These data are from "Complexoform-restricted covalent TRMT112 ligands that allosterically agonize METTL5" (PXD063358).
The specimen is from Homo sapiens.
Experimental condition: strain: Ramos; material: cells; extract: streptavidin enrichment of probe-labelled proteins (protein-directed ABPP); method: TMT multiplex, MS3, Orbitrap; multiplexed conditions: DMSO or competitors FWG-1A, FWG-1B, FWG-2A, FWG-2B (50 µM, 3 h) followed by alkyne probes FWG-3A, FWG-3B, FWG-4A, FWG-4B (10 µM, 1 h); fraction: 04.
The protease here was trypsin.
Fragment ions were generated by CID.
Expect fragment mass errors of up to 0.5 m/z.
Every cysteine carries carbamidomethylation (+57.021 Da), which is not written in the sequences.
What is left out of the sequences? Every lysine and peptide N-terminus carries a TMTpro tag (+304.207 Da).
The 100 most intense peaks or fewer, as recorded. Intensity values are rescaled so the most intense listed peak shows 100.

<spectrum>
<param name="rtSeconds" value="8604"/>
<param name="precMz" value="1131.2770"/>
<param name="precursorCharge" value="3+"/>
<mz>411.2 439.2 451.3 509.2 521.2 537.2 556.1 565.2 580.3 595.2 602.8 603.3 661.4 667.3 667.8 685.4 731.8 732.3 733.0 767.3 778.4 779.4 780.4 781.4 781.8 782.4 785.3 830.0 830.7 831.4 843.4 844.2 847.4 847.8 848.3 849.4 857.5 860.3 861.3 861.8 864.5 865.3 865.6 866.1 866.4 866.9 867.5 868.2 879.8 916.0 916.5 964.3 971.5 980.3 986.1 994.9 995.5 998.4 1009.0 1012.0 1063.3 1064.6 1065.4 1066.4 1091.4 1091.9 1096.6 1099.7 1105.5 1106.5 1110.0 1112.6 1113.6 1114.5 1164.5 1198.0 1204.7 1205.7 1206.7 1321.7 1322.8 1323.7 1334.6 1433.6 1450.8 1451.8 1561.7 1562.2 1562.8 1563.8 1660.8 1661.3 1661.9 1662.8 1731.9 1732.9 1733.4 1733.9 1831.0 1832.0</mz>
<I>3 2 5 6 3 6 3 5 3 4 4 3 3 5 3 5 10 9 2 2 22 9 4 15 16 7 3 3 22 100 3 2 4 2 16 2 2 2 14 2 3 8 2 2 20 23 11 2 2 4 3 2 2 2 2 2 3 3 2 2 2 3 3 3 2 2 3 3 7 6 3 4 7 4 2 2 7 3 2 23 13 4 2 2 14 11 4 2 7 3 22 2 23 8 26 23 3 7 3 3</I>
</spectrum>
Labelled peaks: 831.4 b13++ | 1731.9 y13+ | 1732.9 y13+ 13C | 1321.7 y9+ | 866.9 y13++ | 778.4 b5+ | 1660.8 b13+ | 781.4 b12++ | 1450.8 y10+ | 1322.8 y9+ 13C | 1451.8 y10+ 13C | 731.8 b11++ | 779.4 b5+ 13C | 1105.5 b8+ | 1204.7 b9+ | 1106.5 b8+ 13C | 451.3 y1+ | 1561.7 b12+ | 916.0 y14++ | 1205.7 b9+ 13C | 1831.0 y14+ | 1832.0 y14+ 13C | 580.3 y2+ | 661.4 y9++
Call: AATTEPTEVEEVVPALEPTETLLSEK (0.99)
Modified residues: only the fixed ones
Calculated mass: 3390.8155 Da
Matched intensity: 51%
Cleavages seen: 10 of 25
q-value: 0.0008
Order not shown by the fragments: A1-E5, P6-E8, P14-L16, P18-S24